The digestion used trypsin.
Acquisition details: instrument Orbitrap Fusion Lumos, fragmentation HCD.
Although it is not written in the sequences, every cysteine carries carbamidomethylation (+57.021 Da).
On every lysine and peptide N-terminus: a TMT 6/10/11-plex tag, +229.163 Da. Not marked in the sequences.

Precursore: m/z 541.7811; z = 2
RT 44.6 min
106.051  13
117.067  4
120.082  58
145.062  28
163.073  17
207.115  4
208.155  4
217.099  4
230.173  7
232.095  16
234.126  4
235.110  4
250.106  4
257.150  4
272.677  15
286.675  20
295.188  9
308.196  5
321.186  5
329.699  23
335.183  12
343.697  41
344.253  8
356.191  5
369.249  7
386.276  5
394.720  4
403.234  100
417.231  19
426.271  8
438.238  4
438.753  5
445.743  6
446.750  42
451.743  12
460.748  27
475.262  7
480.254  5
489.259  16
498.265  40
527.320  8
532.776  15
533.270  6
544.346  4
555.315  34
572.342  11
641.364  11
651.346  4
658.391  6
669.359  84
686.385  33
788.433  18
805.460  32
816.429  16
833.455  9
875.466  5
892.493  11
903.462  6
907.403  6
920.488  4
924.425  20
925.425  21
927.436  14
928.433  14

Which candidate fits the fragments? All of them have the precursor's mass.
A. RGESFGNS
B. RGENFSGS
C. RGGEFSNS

Candidate B, RGENFSGS. How many b and y ions match? 4 for A, 12 for B and 3 for C.

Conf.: confident
Peak assignments: 106.051 = y1, 163.073 = y2, 250.106 = y3, 386.276 = b1, 572.342 = b3, 686.385 = b4, 343.697 = b4++, 833.455 = b5, 417.231 = b5++, 920.488 = b6, 460.748 = b6++, 489.259 = b7++, 145.062 = y2-H2O, 232.095 = y3-H2O, 426.271 = b2-NH3, 555.315 = b3-NH3, 669.359 = b4-NH3, 335.183 = b4-NH3++, 816.429 = b5-NH3, 903.462 = b6-NH3, 451.743 = b6-H2O++, 480.254 = b7-H2O++, 544.346 = a3, 658.391 = a4, 805.460 = a5, 892.493 = a6, 532.776 = p-H2O++, 533.270 = p-NH3++, 207.115 = internal FS-CO, 217.099 = internal FS-H2O, 235.110 = internal FS, 120.082 = immonium F, 230.173 = whole tag